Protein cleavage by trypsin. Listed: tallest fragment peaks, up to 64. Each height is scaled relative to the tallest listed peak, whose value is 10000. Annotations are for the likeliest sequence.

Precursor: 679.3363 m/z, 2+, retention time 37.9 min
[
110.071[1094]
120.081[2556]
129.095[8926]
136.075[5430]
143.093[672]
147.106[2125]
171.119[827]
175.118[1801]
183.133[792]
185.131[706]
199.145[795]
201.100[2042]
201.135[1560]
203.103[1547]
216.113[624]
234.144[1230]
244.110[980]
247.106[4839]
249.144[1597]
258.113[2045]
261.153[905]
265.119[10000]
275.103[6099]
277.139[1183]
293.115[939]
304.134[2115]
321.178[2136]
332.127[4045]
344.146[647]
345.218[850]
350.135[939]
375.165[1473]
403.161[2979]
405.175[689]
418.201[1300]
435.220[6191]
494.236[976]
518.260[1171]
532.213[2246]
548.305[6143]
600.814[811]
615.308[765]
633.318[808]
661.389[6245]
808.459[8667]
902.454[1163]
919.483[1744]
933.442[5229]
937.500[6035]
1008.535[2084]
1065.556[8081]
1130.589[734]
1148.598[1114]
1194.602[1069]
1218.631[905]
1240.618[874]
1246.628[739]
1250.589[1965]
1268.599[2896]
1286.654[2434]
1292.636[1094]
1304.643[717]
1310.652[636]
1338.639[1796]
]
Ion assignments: 234.144 -> y2 | 321.178 -> y3 | 435.220 -> y4 | 548.305 -> y5 | 661.389 -> y6 | 808.459 -> y7 | 937.500 -> y8 | 1008.535 -> y9 | 1065.556 -> y10 | 293.115 -> b2 | 350.135 -> b3 | 919.483 -> y8-H2O | 275.103 -> b2-H2O | 332.127 -> b3-H2O | 403.161 -> b4-H2O | 265.119 -> a2 | 405.175 -> int. GAEF | 120.081 -> F immonium | 136.075 -> Y immonium
Top candidate: EYGAEFLINSSK (prob. 0.99)
PTMs: none | Calculated mass: 1356.6561 Da | Mass error: +1.4 ppm | Intensity explained: 53% | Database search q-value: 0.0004 | Neutral mass: 1356.658 Da | Residues the ladder does not order: E1-Y2, S11-K12